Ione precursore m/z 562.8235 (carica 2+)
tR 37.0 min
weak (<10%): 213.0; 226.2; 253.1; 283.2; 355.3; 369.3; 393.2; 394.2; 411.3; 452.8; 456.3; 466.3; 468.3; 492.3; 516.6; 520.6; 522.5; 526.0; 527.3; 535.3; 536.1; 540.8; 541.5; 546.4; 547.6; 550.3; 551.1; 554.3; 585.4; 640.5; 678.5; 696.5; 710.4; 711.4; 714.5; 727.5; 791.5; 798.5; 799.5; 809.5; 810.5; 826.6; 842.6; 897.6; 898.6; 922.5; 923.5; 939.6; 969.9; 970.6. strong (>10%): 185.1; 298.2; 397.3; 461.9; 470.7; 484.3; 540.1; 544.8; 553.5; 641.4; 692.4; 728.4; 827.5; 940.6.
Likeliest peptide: AIIVSTEQQK(+8.01)
Match confidence: near certain, 99%
Modified residues: a heavy SILAC label on K10 | Elemental formula: C42[13C]6H85N11[15N]2O17 | Precursor mass error: -0.3 ppm | Cleavages seen: 8 of 9 | Source protein: Glycosyl transferase, group 1 family protein (NWMN_0527, A0A0H3KB58) | Measured neutral mass: 1123.632 Da
Labelled peaks: 283.2 y2, 411.3 y3, 540.1 y4, 641.4 y5, 728.4 y6, 827.5 y7, 940.6 y8, 470.7 y8 2+, 185.1 b2, 298.2 b3, 397.3 b4, 484.3 b5, 585.4 b6, 714.5 b7, 842.6 b8, 970.6 b9, 393.2 y3-H2O, 710.4 y6-H2O, 809.5 y7-H2O, 810.5 y7-NH3, 922.5 y8-H2O, 923.5 y8-NH3, 461.9 y8-H2O 2+, 466.3 b5-H2O, 696.5 b7-H2O, 369.3 a4, 553.5 parent-H2O 2+

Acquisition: The sample was prepared from Staphylococcus aureus subsp. aureus str. Newman. Proteins were subjected to digestion with trypsin. MS2 fragmentation method: CID. Low-resolution MS/MS; allow 0.5 m/z on fragment masses.